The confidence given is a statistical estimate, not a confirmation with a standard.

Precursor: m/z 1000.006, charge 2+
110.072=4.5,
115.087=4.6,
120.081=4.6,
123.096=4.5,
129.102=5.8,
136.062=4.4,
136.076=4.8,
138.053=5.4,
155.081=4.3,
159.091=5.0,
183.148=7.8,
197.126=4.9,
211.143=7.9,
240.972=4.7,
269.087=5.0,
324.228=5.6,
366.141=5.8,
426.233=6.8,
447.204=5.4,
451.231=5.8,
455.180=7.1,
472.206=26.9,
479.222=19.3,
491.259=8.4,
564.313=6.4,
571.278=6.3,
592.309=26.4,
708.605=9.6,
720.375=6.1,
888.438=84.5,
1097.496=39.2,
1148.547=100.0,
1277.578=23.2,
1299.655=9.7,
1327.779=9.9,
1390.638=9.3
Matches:
  IGNGGPLLEPYPNWSWAK (60%)
Precursor neutral mass: 1997.997 Da
Fragment ions:
129.10: y1-H2O
136.08: Imm-Y
155.08: int. GP
159.09: Imm-W
183.15: int. PL-CO
211.14: int. PL
324.23: int. PLL
479.22: b6-NH3
491.26: y4
592.31: b7-NH3
888.44: y7
1148.55: y9
1277.58: y10

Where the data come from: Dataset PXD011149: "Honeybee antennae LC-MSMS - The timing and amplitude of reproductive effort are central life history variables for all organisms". Organism of origin: Apis mellifera. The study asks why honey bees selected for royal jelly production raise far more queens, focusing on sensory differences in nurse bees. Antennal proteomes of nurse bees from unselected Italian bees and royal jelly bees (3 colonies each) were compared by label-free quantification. Cleaved with trypsin. Recorded on Q Exactive.